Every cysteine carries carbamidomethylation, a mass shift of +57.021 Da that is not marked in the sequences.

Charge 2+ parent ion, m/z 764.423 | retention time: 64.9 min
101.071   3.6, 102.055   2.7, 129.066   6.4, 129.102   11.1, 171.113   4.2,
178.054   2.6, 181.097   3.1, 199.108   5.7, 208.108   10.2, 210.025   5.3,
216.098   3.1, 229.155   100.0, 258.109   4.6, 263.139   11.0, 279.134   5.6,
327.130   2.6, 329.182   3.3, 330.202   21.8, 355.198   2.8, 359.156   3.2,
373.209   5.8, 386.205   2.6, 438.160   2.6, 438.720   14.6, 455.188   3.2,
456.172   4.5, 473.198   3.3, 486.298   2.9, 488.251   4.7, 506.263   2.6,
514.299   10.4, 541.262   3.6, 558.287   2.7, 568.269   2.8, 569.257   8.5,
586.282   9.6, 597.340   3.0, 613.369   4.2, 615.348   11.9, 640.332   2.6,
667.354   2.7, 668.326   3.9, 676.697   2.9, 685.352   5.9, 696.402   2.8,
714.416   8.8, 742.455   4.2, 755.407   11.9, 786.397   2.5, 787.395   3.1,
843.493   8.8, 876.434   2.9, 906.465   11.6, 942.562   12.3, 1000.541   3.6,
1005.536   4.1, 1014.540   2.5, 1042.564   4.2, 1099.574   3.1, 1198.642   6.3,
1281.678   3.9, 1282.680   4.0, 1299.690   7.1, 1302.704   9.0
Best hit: GAETNIVTKQGVTPL - 99%
Monoisotopic mass: 1526.8304 Da | Bonds covered: 10 of 14 | From protein: Ankyrin-2 (ANK2, Q01484) | Residues: 652-666 | Precursor neutral mass: 1526.831 Da | Stretches of unproven order: G1-A2, K9-G11, P14-L15
What each peak is: 101.071 = a2; 102.055 = immonium E; 129.066 = b2; 171.113 = int TP-CO; 181.097 = int TP-H2O; 199.108 = int TP; 216.098 = int TN; 229.155 = y2; 258.109 = b3; 329.182 = int TNI; 330.202 = y3; 355.198 = int GVTP; 359.156 = b4; 386.205 = int QGVT; 455.188 = b5-H2O; 456.172 = b5-NH3; 473.198 = b5; 558.287 = a6; 568.269 = b6-H2O; 569.257 = b6-NH3; 586.282 = b6; 668.326 = b7-NH3; 685.352 = b7; 786.397 = b8; 843.493 = y8; 942.562 = y9; 1099.574 = b11; 1198.642 = b12; 1281.678 = b13-H2O; 1282.680 = b13-H2O isotope; 1299.690 = b13

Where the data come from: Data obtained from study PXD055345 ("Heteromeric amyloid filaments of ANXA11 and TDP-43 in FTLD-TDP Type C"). Biological source: Homo sapiens. Experimental condition: material: prefrontal cortex, sarkosyl-insoluble filament extract; clinical group: FTLD-TDP type C; extract: sarkosyl-insoluble, chymotrypsin digest; fraction: 3. Cleaved with chymotrypsin. The peptide ions were fragmented by HCD; the mass spectrometer was Q Exactive Plus.